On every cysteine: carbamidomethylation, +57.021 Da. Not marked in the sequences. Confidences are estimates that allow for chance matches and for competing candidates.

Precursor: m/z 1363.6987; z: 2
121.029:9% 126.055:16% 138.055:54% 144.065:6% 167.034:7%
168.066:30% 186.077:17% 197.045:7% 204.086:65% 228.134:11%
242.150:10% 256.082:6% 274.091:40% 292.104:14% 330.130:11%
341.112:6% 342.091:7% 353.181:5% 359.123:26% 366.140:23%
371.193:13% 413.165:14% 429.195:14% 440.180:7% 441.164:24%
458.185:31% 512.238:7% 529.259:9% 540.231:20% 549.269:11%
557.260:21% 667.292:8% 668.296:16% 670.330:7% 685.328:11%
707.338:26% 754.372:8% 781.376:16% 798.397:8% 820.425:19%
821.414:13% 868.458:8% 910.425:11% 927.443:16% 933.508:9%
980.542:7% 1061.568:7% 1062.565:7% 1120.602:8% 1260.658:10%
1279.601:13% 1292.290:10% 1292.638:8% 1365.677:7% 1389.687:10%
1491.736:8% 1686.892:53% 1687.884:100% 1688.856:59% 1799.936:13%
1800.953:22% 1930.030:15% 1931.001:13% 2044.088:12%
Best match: QDDVVQLELPVTEAQQLLSACLEK [confident, 99%]
Formula: C117H196N30O42S
Calculated monoisotopic mass: 2725.3844 Da
Precursor mass error: -0.6 ppm
Explained intensity: 52%
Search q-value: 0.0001
Protein: Dual E2 ubiquitin-conjugating enzyme/E3 ubiquitin-protein ligase BIRC6 (BIRC6, Q9NR09)
Protein positions: 157-180
Organism: Homo sapiens
Peak identities: 549.269 = y4 | 707.338 = y6 +SA | 820.425 = y7 +L | 933.508 = y8 +L | 1061.568 = y9 +Q | 1260.658 = y11 +AQ | 1389.687 = y12 +E | 1686.892 = y15 +PVT | 1799.936 = y16 +L | 359.123 = b3 +QDD | 458.185 = b4 +V | 557.260 = b5 +V | 685.328 = b6 +Q | 798.397 = b7 +L | 927.443 = b8 +E | 341.112 = b3-18 | 342.091 = b3-17 | 440.180 = b4-18 | 441.164 = b4-17 | 540.231 = b5-17 | 667.292 = b6-18 | 668.296 = b6-17 | 781.376 = b7-17 | 910.425 = b8-17 | 529.259 = a5 | 330.130 = internal DDV | 353.181 = internal QLE-18 | 371.193 = internal QLE | 429.195 = internal DDVV | 1062.565 = y9 M+1 | 1687.884 = y15 M+1 | 1800.953 = y16 M+1

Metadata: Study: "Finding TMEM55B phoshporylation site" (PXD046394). Sample: Homo sapiens. Protease for the digest: trypsin. Acquisition: HCD on Orbitrap Fusion Lumos.